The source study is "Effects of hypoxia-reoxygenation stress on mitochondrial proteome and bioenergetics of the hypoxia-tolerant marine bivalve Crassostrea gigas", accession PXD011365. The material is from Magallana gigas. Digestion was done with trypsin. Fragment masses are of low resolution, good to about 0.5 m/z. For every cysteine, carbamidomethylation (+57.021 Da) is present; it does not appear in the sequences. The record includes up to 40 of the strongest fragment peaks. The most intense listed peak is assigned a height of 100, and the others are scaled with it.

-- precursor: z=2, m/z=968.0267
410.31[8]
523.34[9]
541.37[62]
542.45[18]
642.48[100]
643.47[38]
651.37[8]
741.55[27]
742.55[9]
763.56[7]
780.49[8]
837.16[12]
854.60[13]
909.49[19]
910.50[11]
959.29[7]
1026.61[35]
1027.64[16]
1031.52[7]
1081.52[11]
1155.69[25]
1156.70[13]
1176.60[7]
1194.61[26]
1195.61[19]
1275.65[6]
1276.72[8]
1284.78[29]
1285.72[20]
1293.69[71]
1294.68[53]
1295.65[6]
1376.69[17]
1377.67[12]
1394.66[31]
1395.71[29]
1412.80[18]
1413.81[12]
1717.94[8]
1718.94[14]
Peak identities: 541.37 is y5 | 642.48 is y6 | 741.55 is y7 | 854.60 is y8 | 1026.61 is y10 | 1155.69 is y11 | 1284.78 is y12 | 1412.80 is y13 | 837.16 is y15++ | 410.31 is b3 | 523.34 is b4 | 651.37 is b5 | 780.49 is b6 | 909.49 is b7 | 1081.52 is b9 | 1194.61 is b10 | 1293.69 is b11 | 1394.66 is b12 | 1717.94 is b15 | 1176.60 is b10-H2O | 1275.65 is b11-H2O | 1276.72 is b11-NH3 | 1376.69 is b12-H2O | 959.29 is prec-H2O++ | 542.45 is y5 iso1 | 643.47 is y6 iso1 | 742.55 is y7 iso1 | 910.50 is b7 iso1 | 1027.64 is y10 iso1 | 1156.70 is y11 iso1 | 1195.61 is b10 iso1 | 1285.72 is y12 iso1 | 1294.68 is b11 iso1 | 1395.71 is b12 iso1 | 1413.81 is y13 iso1
Leading candidate: VYFIQEEGDLVTPLIAK
P(correct): 99%
Mods: none | Calculated mass: 1934.0401 Da | Backbone bonds with an ion: 11 of 16 | Neutral mass: 1934.039 Da